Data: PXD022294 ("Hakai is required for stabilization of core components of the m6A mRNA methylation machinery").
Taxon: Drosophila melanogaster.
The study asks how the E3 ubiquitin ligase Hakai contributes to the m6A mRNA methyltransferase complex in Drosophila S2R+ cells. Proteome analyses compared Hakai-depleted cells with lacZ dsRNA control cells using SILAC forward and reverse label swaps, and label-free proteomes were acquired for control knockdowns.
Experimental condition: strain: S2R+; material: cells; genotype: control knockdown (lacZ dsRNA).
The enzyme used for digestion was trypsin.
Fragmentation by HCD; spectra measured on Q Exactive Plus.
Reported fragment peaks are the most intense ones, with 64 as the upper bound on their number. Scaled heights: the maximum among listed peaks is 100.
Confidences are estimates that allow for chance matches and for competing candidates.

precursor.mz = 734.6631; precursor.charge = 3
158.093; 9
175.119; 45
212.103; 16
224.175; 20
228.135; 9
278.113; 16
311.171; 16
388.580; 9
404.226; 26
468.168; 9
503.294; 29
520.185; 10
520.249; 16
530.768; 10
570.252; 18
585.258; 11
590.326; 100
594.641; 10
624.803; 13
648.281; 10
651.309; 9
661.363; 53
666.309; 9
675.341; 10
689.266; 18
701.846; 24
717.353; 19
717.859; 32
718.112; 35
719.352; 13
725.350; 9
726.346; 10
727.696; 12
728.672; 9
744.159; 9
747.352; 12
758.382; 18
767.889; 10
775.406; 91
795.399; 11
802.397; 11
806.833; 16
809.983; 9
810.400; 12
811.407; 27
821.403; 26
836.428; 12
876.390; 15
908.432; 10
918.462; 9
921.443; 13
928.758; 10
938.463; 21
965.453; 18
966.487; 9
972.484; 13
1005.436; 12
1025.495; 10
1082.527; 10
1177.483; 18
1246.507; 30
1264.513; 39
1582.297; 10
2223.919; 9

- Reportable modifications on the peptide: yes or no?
  Yes, the peptide is modified: N-ethylmaleimide on C2.

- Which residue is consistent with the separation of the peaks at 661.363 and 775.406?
  The residue mass of asparagine (N) is 114.043, which matches the gap of 114.043.

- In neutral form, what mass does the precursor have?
  2200.967 Da, which is the difference m/z − 1.00728 multiplied by 3.

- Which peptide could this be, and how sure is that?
  KC[Nethylmaleimide]YQVEEDGSYNASVQTR
How sure: almost certain
Also possible: n/a

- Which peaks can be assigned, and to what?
  590.326  y5
775.406  y7
661.363  y6
175.119  y1
1264.513  b10
1246.507  b10-H2O
503.294  y4
404.226  y3
938.463  y8
758.382  y7-NH3
1177.483  b9
806.833  b13^2
278.113  int. YN
876.390  b6
921.443  y8-NH3
719.352  a5
1005.436  b7
747.352  b5
648.281  b4
1025.495  y9
520.185  int. C[Nethylmaleimide]YQ
1082.527  y10
228.135  int. QV
158.093  y1-NH3